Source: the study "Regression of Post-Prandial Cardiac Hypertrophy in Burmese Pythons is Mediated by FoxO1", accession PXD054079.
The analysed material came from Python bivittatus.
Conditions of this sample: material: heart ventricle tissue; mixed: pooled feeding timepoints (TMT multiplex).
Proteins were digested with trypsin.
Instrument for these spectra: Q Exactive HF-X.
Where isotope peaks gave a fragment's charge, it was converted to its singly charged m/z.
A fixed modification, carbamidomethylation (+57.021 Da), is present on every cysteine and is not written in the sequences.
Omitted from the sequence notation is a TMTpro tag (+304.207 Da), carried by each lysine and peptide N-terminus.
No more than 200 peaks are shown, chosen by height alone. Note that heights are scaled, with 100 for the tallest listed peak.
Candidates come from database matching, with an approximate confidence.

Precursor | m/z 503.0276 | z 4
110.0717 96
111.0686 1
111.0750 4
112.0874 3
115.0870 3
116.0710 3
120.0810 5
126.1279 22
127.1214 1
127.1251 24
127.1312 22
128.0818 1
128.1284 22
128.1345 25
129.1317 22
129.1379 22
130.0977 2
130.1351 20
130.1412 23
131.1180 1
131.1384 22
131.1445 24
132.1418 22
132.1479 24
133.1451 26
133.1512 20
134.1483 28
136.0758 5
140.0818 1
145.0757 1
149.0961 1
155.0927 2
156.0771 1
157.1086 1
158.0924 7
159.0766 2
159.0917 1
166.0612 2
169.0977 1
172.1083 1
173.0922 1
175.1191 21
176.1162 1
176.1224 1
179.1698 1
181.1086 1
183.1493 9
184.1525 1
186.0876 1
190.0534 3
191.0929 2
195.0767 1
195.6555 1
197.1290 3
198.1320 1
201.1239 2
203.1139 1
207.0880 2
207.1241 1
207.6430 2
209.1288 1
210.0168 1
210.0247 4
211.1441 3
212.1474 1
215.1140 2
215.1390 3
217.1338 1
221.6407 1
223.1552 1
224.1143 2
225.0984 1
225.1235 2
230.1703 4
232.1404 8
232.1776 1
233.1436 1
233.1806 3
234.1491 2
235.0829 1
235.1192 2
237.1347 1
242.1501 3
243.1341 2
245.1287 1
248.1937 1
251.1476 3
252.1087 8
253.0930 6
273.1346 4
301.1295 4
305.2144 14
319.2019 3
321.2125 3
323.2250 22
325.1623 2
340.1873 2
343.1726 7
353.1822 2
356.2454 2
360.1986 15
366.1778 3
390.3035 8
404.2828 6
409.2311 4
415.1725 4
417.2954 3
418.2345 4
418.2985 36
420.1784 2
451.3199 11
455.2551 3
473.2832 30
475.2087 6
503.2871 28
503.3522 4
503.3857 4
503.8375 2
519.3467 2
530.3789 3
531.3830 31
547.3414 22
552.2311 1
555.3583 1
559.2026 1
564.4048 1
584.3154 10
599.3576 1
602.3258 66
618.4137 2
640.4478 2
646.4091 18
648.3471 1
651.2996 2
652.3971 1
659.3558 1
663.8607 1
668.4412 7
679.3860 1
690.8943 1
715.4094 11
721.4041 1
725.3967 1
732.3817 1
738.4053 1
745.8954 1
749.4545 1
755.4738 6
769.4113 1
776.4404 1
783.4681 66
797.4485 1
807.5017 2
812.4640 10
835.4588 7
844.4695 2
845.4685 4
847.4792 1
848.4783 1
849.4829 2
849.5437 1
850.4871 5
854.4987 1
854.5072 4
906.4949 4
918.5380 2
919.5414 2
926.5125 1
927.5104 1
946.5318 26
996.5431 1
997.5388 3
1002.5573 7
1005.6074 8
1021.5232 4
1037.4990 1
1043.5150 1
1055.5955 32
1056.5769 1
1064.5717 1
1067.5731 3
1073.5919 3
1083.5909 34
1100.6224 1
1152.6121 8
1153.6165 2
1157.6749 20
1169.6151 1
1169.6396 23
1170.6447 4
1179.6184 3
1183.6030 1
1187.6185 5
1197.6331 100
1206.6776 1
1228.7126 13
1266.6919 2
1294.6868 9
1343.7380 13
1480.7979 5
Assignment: LEVHYHNPLELQGR - 99%
PTMs: only the fixed ones
Matched intensity: 74%
Cleavages seen: 13 of 13
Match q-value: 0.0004
Protein: Dopamine beta-hydroxylase (DBH, A0A9F2R3K0)
Observed mass: 2008.081 Da
Order not fixed by the main ion series: none
Fragment assignments:
110.0717 → Imm-H
111.0750 → Imm-H isotope
112.0874 → Imm-R-NH3
126.1279 → reporter
127.1214 → reporter
127.1251 → reporter
127.1312 → reporter
128.1284 → reporter
128.1345 → reporter
129.1317 → reporter
129.1379 → reporter
130.1351 → reporter
130.1412 → reporter
131.1384 → reporter
131.1445 → reporter
132.1418 → reporter
132.1479 → reporter
133.1451 → reporter
133.1512 → reporter
134.1483 → reporter
136.0758 → Imm-Y
157.1086 → y1-H2O
158.0924 → y1-NH3
175.1191 → y1
176.1224 → y1 isotope
183.1493 → internal-PL-CO
184.1525 → internal-PL-CO isotope
186.0876 → internal-QG
211.1441 → internal-PL
212.1474 → internal-PL isotope
215.1140 → y2-NH3
215.1390 → internal-LE-CO
224.1143 → internal-HN-CO
225.1235 → internal-LE-H2O
232.1404 → y2
233.1436 → y2 isotope
237.1347 → internal-VH
242.1501 → internal-LQ
243.1341 → internal-LE
252.1087 → internal-HN
273.1346 → internal-HY-CO
301.1295 → internal-HY
305.2144 → intact tag
340.1873 → internal-PLE
343.1726 → y3-NH3
360.1986 → y3
366.1778 → internal-EVH
390.3035 → a1
415.1725 → internal-YHN
418.2985 → b1
473.2832 → y4
519.3467 → a2
547.3414 → b2
552.2311 → internal-HYHN
584.3154 → y5-H2O
602.3258 → y5
618.4137 → a3
646.4091 → b3
715.4094 → y6
755.4738 → a4
783.4681 → b4
812.4640 → y7
918.5380 → a5
919.5414 → a5 isotope
926.5125 → y8
946.5318 → b5
1055.5955 → a6
1083.5909 → b6
1169.6396 → a7
1170.6447 → a7 isotope
1179.6184 → b7-H2O
1197.6331 → b7
1266.6919 → a8
1294.6868 → b8